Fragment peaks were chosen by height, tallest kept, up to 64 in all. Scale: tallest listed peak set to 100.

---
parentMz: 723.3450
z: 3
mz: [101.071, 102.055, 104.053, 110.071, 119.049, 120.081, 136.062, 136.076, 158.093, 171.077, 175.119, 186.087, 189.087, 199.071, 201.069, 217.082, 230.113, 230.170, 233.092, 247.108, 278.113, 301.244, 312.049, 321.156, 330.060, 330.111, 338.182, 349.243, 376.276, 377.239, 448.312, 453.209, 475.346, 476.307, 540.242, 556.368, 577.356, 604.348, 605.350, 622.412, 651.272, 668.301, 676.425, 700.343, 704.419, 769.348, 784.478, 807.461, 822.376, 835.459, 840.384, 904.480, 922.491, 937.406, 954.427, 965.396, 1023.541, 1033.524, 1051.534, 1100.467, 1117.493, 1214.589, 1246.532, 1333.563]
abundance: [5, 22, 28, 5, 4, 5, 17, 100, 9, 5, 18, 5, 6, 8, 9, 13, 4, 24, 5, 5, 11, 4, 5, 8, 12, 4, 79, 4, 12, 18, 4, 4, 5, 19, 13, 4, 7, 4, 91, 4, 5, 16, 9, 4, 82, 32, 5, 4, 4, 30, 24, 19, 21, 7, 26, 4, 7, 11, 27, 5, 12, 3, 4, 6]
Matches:
  [TMT6plex]-FVEVMSEYNATQSDYR | confident
Elemental formula: C92[13C]4H143N22[15N]O32S
Calculated mass: 2167.0095 Da
Precursor mass error: +1.7 ppm
Explained intensity: 88%
Bond coverage: 15 of 15
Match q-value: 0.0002
Protein's organism: Rattus norvegicus
Observed mass: 2167.013 Da
Annotated peaks:
mz,ion
175.119,y1 +R
338.182,y2 +Y
453.209,y3 +D
540.242,y4 +S
668.301,y5 +Q
769.348,y6 +T
840.384,y7 +A
954.427,y8 +N
1117.493,y9 +Y
1246.532,y10 +E
1333.563,y11 +S
377.239,b1 +[TMT6plex]-F
476.307,b2 +V
605.350,b3 +E
704.419,b4 +V
835.459,b5 +M
922.491,b6 +S
1051.534,b7 +E
1214.589,b8 +Y
158.093,y1-NH3
321.156,y2-NH3
651.272,y5-NH3
822.376,y7-H2O
937.406,y8-NH3
1100.467,y9-NH3
904.480,b6-H2O
1033.524,b7-H2O
349.243,a1
448.312,a2
577.356,a3
676.425,a4
807.461,a5
1023.541,a7
186.087,internal-NA
189.087,internal-SE-CO
199.071,internal-SE-H2O
217.082,internal-SE
230.113,internal-TQ
278.113,internal-YN
101.071,imm Q
102.055,imm E
104.053,imm M
120.081,imm F
136.076,imm Y
230.170,cleaved tag

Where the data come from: The sample under study is from Rattus norvegicus. Experimental condition: strain: INS-1E; material: cell lysate; medium: Krebs-Ringer bicarbonate HEPES buffer; extract: TiO2 phosphopeptide-enriched; multiplexed conditions: high glucose 16.7 mM and low glucose 2.5 mM at 5, 30 and 60 min. The proteins had been digested by trypsin. Instrument for these spectra: LTQ Orbitrap Elite.